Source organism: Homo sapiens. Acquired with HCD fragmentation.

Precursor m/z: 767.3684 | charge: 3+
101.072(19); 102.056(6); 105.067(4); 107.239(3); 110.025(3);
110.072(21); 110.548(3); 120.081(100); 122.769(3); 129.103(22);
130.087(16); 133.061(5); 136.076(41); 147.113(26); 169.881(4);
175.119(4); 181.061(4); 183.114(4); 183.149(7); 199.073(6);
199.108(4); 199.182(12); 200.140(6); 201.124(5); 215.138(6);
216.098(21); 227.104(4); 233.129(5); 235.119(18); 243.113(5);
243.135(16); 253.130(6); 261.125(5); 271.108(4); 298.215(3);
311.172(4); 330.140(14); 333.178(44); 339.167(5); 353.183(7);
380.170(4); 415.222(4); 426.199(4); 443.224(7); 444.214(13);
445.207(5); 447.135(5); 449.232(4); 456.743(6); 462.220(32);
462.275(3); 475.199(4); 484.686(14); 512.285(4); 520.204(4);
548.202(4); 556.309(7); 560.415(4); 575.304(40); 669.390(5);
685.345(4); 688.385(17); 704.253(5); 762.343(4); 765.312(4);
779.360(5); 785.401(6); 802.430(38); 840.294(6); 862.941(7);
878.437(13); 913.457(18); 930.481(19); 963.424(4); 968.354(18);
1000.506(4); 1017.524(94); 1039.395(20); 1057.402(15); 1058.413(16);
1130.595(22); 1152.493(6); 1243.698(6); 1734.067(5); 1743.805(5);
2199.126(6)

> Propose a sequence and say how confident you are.
AGFSEDDYTALISQNILEGEK, 0.99

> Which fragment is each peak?
- 147.113: y1 +K
- 333.178: y3 +GE
- 462.220: y4 +E
- 575.304: y5 +L
- 688.385: y6 +I
- 802.430: y7 +N
- 930.481: y8 +Q
- 1017.524: y9 +S
- 1130.595: y10 +I
- 1243.698: y11 +L
- 1057.402: b10
- 129.103: y1-H2O
- 130.087: y1-NH3
- 444.214: y4-H2O
- 785.401: y7-NH3
- 913.457: y8-NH3
- 456.743: y8-H2O++
- 1000.506: y9-NH3
- 704.253: b7-H2O
- 968.354: b9-H2O
- 1039.395: b10-H2O
- 1152.493: b11-H2O
- 101.072: a2
- 183.114: int. IS-H2O
- 201.124: int. IS
- 215.138: int. LE-CO
- 216.098: int. SQ
- 243.135: int. LE
- 298.215: int. ALI
- 330.140: int. SQN
- 443.224: int. ISQN
- 447.135: int. SEDD
- 102.056: imm(E)
- 120.081: imm(F)
- 136.076: imm(Y)
- 1058.413: b10 M+1

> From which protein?
Cadherin-4 (CDH4, P55283), residues 33 to 53.

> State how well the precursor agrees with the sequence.
Referenced to the computed m/z of 767.3691, the error is -1.0 ppm.

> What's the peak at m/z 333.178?
The annotation at m/z 333.178 is y3, which stands for the last 3 residues (GEK), charge 1+.

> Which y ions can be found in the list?
y1, y3, y4, y5, y6, y7, y8, y9, y10 and y11.